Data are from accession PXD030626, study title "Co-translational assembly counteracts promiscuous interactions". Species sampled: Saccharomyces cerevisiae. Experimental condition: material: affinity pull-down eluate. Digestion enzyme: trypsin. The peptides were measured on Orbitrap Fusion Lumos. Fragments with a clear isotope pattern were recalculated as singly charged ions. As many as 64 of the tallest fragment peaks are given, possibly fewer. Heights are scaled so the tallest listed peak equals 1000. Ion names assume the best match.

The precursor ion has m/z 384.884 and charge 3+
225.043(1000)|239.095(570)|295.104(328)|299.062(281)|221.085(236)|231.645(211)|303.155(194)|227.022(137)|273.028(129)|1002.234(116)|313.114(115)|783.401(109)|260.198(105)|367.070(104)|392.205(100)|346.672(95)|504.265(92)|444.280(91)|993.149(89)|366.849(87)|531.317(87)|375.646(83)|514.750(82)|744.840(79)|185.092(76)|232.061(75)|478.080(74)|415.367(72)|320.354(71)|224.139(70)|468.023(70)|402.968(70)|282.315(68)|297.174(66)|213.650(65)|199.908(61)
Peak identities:
- 260.198: y2 +LK
- 444.280: y4 +PS
- 531.317: y5 +S
- 783.401: y7 +HD
- 392.205: y7++
- 504.265: y9-NH3++
- 303.155: b5-NH3++
- 346.672: b6-NH3++
Peptide call: KQLHDSPSLK [90%]
Modifications: none | Formula: C50H85N15O16 | Bonds covered: 4 of 9 | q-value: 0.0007 | Protein match: Nucleolar complex protein 2 (NOC2, P39744) | Position in protein: 188-197 | Observed mass: 1151.630 Da